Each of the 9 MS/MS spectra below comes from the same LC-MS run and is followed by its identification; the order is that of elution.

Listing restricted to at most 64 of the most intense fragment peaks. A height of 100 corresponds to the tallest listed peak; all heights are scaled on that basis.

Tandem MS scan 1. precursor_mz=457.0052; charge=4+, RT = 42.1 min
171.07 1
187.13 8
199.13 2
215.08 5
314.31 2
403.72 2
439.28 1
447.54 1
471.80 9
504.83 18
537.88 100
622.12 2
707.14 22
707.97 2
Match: TIVVGLDM(ox)AHEVLQKR
Match confidence: very likely, 90%
Formula: C79H137N23O24S
Theoretical neutral mass: 1823.9928 Da
Matched intensity: 95%
Cleavages seen: 4 of 15
Peak identities: y10^2+ at 622.12, y12^2+ at 707.14, y12^3+ at 471.80, y13^3+ at 504.83, y14^3+ at 537.88, b2 at 215.08, b3 at 314.31, a2 at 187.13

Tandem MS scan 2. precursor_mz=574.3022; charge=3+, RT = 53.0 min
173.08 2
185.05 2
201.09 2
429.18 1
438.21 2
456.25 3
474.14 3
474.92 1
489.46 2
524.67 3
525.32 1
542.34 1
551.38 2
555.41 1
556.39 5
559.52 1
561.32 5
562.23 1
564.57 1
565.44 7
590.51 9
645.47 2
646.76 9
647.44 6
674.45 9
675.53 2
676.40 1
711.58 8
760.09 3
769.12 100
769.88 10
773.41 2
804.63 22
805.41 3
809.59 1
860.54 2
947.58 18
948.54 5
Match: LADEIMAGFKGEGAAIK
Match confidence: near certain, 99%
Formula: C76H125N19O24S
Theoretical neutral mass: 1719.8866 Da
Matched intensity: 60%
Cleavages seen: 6 of 16
Peak identities: y11^2+ at 524.67, y12^2+ at 590.51, y13^2+ at 646.76, y14^2+ at 711.58, y15^2+ at 769.12, y16^2+ at 804.63, y15-H2O^2+ at 760.09

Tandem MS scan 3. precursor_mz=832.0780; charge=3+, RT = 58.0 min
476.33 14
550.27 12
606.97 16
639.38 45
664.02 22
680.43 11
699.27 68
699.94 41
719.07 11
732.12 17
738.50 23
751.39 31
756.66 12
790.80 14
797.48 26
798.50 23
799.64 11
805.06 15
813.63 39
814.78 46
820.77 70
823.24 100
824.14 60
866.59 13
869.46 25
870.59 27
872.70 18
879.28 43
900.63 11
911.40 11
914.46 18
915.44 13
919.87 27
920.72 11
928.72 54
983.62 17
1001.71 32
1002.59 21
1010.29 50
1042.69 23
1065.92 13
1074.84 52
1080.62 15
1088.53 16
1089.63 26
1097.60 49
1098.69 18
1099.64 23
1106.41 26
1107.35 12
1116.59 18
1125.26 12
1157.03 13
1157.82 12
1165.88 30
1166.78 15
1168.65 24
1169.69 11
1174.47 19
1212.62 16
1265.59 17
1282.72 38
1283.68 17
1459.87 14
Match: HQLLGMAYQGLNANNMVYETVK
Match confidence: near certain, 99%
Formula: C109H172N30O33S2
Theoretical neutral mass: 2493.2145 Da
Matched intensity: 50%
Cleavages seen: 15 of 21
Peak identities: y4 at 476.33, y5 at 639.38, y6 at 738.50, y7 at 869.46, y8 at 983.62, y9 at 1097.60, y10 at 1168.65, y11 at 1282.72, y15^2+ at 872.70, b6 at 680.43, b7 at 751.39, b8 at 914.46, b9 at 1042.69, b10 at 1099.64, b10^2+ at 550.27, b11 at 1212.62, b11^2+ at 606.97, b12^2+ at 664.02, b13^2+ at 699.27, b14^2+ at 756.66, b15^2+ at 813.63, b16^2+ at 879.28, b17^2+ at 928.72, b18^2+ at 1010.29, b19^2+ at 1074.84, b20^2+ at 1125.26, y9-NH3 at 1080.62, b8 M+1 at 915.44, y9 M+1 at 1098.69, y10 M+1 at 1169.69, y11 M+1 at 1283.68

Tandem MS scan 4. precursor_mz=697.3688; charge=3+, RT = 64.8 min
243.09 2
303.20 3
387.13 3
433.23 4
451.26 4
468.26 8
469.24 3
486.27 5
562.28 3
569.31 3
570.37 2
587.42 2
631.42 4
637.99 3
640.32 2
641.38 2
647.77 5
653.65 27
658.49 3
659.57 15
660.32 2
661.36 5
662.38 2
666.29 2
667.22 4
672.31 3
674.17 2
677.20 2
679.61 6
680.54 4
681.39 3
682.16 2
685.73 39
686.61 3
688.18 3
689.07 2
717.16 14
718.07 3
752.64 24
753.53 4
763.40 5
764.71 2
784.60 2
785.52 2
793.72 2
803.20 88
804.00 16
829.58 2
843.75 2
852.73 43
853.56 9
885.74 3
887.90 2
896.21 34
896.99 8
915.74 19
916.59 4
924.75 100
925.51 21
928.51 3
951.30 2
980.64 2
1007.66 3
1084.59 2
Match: GGQGSVTAAEIIAVAAFEDKR
Match confidence: near certain, 99%
Formula: C90H148N26O31
Theoretical neutral mass: 2089.0804 Da
Matched intensity: 60%
Cleavages seen: 9 of 20
Peak identities: y2 at 303.20, y13^2+ at 717.16, y14^2+ at 752.64, y15^2+ at 803.20, y16^2+ at 852.73, y17^2+ at 896.21, y18^2+ at 924.75, y19^3+ at 659.57, b3 at 243.09, b5 at 387.13, b7 at 587.42, b8 at 658.49, b12 at 1084.59, y18-H2O^2+ at 915.74, b8-H2O at 640.32, b6-H2O or y8^2+ at 468.26

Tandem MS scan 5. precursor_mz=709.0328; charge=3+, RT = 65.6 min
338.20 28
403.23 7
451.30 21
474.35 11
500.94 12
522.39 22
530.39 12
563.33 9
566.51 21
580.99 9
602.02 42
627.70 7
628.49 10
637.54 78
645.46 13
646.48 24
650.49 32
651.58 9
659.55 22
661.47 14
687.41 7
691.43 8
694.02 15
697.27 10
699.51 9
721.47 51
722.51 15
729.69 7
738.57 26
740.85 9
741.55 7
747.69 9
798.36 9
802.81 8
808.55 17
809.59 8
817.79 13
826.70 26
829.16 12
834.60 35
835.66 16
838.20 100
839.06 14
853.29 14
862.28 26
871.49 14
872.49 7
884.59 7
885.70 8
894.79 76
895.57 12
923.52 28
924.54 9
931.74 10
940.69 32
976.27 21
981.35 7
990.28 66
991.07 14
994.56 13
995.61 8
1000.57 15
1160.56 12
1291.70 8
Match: TSDVAGDGTTTATILAQAIYR
Match confidence: near certain, 99%
Formula: C90H149N25O34
Theoretical neutral mass: 2124.0699 Da
Matched intensity: 62%
Cleavages seen: 10 of 20
Peak identities: y2 at 338.20, y3 at 451.30, y4 at 522.39, y5 at 650.49, y6 at 721.47, y7 at 834.60, y12^2+ at 661.47, y16^2+ at 826.70, y17^2+ at 862.28, b4 at 403.23, b14 at 1291.70, b16^2+ at 738.57, b17^2+ at 802.81, b18^2+ at 838.20, b19^2+ at 894.79, b20^2+ at 976.27, y11-H2O^2+ at 602.02, b12-H2O^2+ at 530.39, b13-H2O at 1160.56, b13-H2O^2+ at 580.99, b14-H2O^2+ at 637.54, b15-H2O^2+ at 694.02, b16-H2O^2+ at 729.69, b18-H2O^2+ at 829.16, b19-H2O^2+ at 885.70, b5 or y8^2+ at 474.35, b14^2+ or b7 at 646.48, y5 M+1 at 651.58, y6 M+1 at 722.51, y7 M+1 at 835.66

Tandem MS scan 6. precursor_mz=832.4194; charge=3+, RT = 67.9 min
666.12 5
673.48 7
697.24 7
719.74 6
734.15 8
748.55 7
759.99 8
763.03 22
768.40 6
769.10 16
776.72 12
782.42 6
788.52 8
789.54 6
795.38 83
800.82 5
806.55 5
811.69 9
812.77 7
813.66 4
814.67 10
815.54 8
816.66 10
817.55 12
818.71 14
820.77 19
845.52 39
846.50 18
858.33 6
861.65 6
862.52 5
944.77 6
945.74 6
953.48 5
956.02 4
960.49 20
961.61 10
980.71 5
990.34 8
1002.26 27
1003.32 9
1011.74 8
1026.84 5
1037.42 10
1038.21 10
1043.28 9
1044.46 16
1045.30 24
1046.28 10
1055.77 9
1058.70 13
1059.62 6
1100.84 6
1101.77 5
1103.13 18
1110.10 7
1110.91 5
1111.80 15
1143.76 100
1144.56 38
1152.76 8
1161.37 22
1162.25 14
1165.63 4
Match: IYQIDDLVGM(ox)TTAGGVGDAQSLVR
Match confidence: very likely, 90%
Formula: C106H175N29O38S
Theoretical neutral mass: 2494.2374 Da
Matched intensity: 22%
Cleavages seen: 10 of 23
Peak identities: y6 at 673.48, y7 at 788.52, y8 at 845.52, y11 at 1058.70, y22^2+ at 1110.10, b8 at 960.49, b15^2+ at 776.72, b20^2+ at 1011.74, b22^2+ at 1111.80, b23^2+ at 1161.37, y8 M+1 at 846.50, b8 M+1 at 961.61, y11 M+1 at 1059.62

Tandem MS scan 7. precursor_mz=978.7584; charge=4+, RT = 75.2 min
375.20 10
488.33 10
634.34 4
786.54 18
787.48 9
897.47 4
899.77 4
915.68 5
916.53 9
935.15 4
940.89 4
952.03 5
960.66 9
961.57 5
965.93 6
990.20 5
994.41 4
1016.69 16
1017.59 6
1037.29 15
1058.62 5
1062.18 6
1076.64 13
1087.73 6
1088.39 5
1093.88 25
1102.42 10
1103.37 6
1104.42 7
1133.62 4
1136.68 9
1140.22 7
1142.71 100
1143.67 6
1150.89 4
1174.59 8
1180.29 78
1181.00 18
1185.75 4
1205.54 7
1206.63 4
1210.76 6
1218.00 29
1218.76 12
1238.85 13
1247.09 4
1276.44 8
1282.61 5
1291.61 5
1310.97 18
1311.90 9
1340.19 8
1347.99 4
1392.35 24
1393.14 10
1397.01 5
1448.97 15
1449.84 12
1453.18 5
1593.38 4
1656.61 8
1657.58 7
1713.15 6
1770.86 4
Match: GSITQFPILTM(ox)PGDDITHPIPDLSGYITEGQILISR
Match confidence: very likely, 90%
Formula: C175H279N43O56S
Theoretical neutral mass: 3911.0027 Da
Matched intensity: 43%
Cleavages seen: 13 of 35
Peak identities: y3 at 375.20, y4 at 488.33, y7 at 786.54, y8 at 915.68, y9 at 1016.69, y30^3+ at 1093.88, y31^3+ at 1142.71, b6 at 634.34, b10 at 1058.62, b11 at 1205.54, b23^2+ at 1238.85, b25^2+ at 1310.97, b26^2+ at 1392.35, b27^2+ at 1448.97, b31^2+ at 1656.61, y22-H2O^2+ at 1210.76, y7 M+1 at 787.48, y9 M+1 at 1017.59, b11 M+1 at 1206.63

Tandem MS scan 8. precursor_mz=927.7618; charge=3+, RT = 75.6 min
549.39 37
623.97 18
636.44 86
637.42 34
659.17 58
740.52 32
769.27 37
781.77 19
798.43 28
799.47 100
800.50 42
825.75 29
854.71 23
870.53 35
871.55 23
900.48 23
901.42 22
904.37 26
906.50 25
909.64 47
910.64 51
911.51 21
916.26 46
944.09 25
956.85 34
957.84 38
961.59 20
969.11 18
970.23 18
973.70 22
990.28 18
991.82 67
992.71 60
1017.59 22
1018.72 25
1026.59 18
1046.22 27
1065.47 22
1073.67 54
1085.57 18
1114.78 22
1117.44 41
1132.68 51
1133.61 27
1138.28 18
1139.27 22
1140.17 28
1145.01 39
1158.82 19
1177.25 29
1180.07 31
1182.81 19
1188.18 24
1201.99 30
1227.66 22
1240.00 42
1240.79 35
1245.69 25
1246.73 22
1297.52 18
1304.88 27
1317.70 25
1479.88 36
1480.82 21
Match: ESIVM(ox)DPTTAALAYGLDFAYSNMER
Match confidence: very likely, 90%
Formula: C121H185N29O42S2
Theoretical neutral mass: 2780.2673 Da
Matched intensity: 44%
Cleavages seen: 11 of 24
Peak identities: y4 at 549.39, y5 at 636.44, y6 at 799.47, y7 at 870.53, y8 at 1017.59, y10 at 1245.69, y19^2+ at 1046.22, y21^2+ at 1177.25, b13^2+ at 659.17, b14 at 1479.88, b14^2+ at 740.52, b18^2+ at 956.85, b20^2+ at 1073.67, b21^2+ at 1117.44, b23^2+ at 1240.00, y13^2+ or b15^2+ at 769.27, y14^2+ or b16^2+ at 825.75, b11 or y9 at 1132.68, y5 M+1 at 637.42, y6 M+1 at 800.50, y10 M+1 at 1246.73, b14 M+1 at 1480.82

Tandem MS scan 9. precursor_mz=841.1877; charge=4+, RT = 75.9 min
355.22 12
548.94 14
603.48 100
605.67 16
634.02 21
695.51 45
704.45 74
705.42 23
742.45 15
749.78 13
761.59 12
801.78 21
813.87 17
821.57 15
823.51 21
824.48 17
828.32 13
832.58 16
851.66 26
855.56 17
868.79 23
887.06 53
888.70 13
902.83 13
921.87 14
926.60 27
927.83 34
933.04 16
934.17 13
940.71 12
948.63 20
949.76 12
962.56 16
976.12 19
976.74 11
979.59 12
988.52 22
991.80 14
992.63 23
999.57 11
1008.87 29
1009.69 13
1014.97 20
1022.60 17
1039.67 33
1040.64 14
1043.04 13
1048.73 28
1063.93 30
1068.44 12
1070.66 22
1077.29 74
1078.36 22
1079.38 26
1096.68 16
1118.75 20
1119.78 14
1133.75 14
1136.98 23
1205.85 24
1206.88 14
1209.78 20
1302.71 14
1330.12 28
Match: TDLNLNAIALGLGLENIEYEPEQFPGLVYR
Match confidence: near certain, 99%
Formula: C153H237N37O48
Theoretical neutral mass: 3360.7242 Da
Matched intensity: 48%
Cleavages seen: 14 of 29
Peak identities: y6 at 704.45, y7 at 851.66, y8 at 979.59, y10 at 1205.85, y10^2+ at 603.48, y15^2+ at 927.83, y17^2+ at 1048.73, y18^2+ at 1077.29, y19^2+ at 1133.75, b7 at 742.45, b8 at 855.56, b9 at 926.60, b10 at 1039.67, b11 at 1096.68, b12 at 1209.78, b17^2+ at 868.79, b18^2+ at 933.04, b20^2+ at 1079.38, y8-NH3 at 962.56, b10-NH3 at 1022.60, b21-H2O^2+ at 1118.75, y6 M+1 at 705.42, b10 M+1 at 1040.64, y10 M+1 at 1206.88

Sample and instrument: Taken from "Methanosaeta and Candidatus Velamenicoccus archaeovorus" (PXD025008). Sample conditions: run type: fraction series; organism: Methanosaeta and Candidatus Velamenicoccus archaeovorus (enrichment culture); material: cells; medium: methanogenic medium with limonene as carbon source; fraction: gel slice 10. Cleavage enzyme: trypsin. Instrument = LTQ Orbitrap Velos; fragmentation = CID. Fragment m/z values are accurate only to about 0.5.